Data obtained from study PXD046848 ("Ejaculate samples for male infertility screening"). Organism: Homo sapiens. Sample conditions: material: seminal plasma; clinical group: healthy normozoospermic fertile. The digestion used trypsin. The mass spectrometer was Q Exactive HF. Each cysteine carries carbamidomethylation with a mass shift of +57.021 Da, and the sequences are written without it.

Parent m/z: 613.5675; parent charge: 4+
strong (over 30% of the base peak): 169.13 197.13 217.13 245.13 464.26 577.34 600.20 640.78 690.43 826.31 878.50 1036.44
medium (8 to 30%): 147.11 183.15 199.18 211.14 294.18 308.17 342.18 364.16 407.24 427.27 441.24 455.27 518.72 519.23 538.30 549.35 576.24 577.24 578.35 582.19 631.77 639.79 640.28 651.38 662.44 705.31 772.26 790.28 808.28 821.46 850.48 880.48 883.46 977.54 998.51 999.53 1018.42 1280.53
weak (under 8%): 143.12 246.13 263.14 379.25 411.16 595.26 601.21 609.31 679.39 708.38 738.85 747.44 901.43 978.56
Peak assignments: b9 = 878.50; b6 = 577.34; b5 = 464.26; b7 = 690.43; y5 = 576.24; int. PVPF = 441.24; int. PFP = 342.18; b4 = 407.24; y3 = 364.16; b10 = 977.54; b8 = 821.46; y1 = 147.11; y11^2+ = 639.79; int. PVPFP = 538.30; int. HGI = 308.17; p-17^4+ = 609.31; a2 = 143.12
What it could be:
1. AVVHGILMGVPVPFPIPEPDGCK with a sodium ion in place of a proton (+21.982 Da) (unlocalised) - strong, 90%
Taxon: Homo sapiens
Neutral mass: 2450.241 Da